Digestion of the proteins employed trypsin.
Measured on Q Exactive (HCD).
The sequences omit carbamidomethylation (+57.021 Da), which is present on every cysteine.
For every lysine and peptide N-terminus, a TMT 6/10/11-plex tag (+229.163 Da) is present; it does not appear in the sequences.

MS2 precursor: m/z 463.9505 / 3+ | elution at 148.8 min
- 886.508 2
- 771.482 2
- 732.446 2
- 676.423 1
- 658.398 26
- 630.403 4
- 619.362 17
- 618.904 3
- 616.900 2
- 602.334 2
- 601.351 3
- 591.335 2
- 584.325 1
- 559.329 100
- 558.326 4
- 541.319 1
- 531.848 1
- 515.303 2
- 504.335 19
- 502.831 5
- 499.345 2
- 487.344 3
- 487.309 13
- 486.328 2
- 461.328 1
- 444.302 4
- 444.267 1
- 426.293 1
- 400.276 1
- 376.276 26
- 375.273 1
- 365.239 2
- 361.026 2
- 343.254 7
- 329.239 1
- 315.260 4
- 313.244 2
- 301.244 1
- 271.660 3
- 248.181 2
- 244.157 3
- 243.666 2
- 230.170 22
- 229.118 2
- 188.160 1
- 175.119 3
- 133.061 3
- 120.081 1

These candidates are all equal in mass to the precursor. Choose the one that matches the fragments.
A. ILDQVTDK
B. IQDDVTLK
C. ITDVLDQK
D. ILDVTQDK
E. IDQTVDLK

Option C.

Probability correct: 99%
Peak annotations:
mz,ion
559.329,b3
376.276,y1
658.398,b4
230.170,tag ion
504.335,y2
619.362,y3
487.309,y2-NH3
343.254,b1
630.403,a4
315.260,a1
444.302,b2
601.351,y3-H2O
244.157,y2-NH3++
486.328,y2-H2O
229.118,int(LD)
771.482,b5
886.508,b6
732.446,y4
602.334,y3-NH3
426.293,b2-H2O
541.319,b3-H2O